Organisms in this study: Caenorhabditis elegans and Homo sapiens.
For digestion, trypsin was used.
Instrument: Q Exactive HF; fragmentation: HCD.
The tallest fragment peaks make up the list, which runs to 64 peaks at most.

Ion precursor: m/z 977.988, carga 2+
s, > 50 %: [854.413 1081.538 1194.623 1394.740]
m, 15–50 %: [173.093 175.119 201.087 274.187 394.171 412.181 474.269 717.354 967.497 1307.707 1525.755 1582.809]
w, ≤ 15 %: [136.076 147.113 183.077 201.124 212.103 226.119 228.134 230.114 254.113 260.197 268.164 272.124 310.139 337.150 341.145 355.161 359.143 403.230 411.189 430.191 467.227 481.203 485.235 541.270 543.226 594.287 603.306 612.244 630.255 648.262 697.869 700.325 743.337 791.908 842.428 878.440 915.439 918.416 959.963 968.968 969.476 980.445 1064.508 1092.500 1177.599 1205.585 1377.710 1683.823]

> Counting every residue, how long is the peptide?
A total of 18 residues.

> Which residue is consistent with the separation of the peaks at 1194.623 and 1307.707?
Subtraction gives 113.084, which matches the residue mass of leucine or isoleucine (L/I) (113.084).

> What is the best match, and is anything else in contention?
#1 EAATGMSLINLHNEAEVR [99%]

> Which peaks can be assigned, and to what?
173.093 a2 | 175.119 y1 | 183.077 b2-H2O | 201.087 b2 | 201.124 int SL | 212.103 int ATG-H2O | 228.134 int IN | 230.114 int ATG | 254.113 b3-H2O | 272.124 b3 | 274.187 y2 | 355.161 b4-H2O | 403.230 y3 | 412.181 b5-H2O | 430.191 b5 | 474.269 y4 | 541.270 y9^2 | 543.226 b6-H2O | 603.306 y5 | 630.255 b7-H2O | 648.262 b7 | 697.869 y12^2 | 700.325 y6-NH3 | 717.354 y6 | 743.337 b8-H2O | 791.908 y14^2 | 842.428 y15^2 | 854.413 y7 | 967.497 y8 | 969.476 precursor-NH3^2 | 1064.508 y9-NH3 | 1081.538 y9 | 1177.599 y10-NH3 | 1194.623 y10 | 1307.707 y11 | 1377.710 y12-NH3 | 1394.740 y12 | 1582.809 y14